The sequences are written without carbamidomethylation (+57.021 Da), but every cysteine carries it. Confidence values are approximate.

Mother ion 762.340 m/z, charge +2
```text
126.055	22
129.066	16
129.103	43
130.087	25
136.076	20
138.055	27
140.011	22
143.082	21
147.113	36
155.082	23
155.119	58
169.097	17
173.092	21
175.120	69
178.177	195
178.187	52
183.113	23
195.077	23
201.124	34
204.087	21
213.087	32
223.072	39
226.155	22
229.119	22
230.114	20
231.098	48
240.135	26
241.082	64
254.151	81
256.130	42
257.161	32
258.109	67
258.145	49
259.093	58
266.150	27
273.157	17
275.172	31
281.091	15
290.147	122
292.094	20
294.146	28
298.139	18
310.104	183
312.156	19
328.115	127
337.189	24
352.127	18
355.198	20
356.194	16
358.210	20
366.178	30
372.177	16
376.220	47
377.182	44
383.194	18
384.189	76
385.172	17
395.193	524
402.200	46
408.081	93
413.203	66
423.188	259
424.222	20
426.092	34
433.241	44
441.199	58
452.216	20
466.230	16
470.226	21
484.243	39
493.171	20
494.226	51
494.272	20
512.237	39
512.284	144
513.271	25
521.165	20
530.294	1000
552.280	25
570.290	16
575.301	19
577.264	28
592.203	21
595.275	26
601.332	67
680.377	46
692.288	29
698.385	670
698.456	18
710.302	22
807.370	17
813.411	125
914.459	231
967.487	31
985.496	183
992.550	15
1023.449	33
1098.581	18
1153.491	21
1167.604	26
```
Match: EES(+79.97)LATDPAPGTQK, firm, 99%
Modifications: phosphorylation on S3
Chemical formula: C60H99N16O28P
Calculated monoisotopic mass: 1522.6552 Da
Intensity explained: 59%
Cleavages seen: 12 of 13
Neutral mass: 1522.665 Da
Explained peaks: {"y1": 147.113, "y2": 275.172, "y3": 376.220, "y4": 433.241, "y5": 530.294, "y6": 601.332, "y7": 698.385, "y8": 813.411, "y9": 914.459, "y10": 985.496, "y11": 1098.581, "b2": 259.093, "b3": 426.092, "y1-H2O": 129.103, "y1-NH3": 130.087, "y2-H2O": 257.161, "y2-NH3": 258.145, "y3-H2O": 358.210, "y5-H2O": 512.284, "y5-NH3": 513.271, "y7-H2O": 680.377, "y10-H2O": 967.487, "y10-H2O++": 484.243, "y12-H3PO4": 1167.604, "b2-H2O": 241.082, "b3-H3PO4": 328.115, "b3-H2O": 408.081, "b4-H3PO4": 441.199, "b4-H2O": 521.165, "b5-H3PO4": 512.237, "b5-H2O": 592.203, "a2": 231.098, "internal PG": 155.082, "internal PA": 169.097, "internal AT": 173.092, "internal DP": 213.087, "internal TQ": 230.114, "internal PGT": 256.130, "internal PAP": 266.150, "internal S(+79.97)L": 281.091, "internal S(+79.97)LA": 352.127, "internal PGTQ": 384.189, "internal ATDP": 385.172, "internal PAPGT": 424.222, "internal PAPGTQ": 552.280}

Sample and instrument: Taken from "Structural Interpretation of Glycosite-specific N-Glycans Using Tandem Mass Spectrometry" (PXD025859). enzyme=trypsin. Precursors were fragmented using HCD; instrument: Orbitrap Fusion Lumos.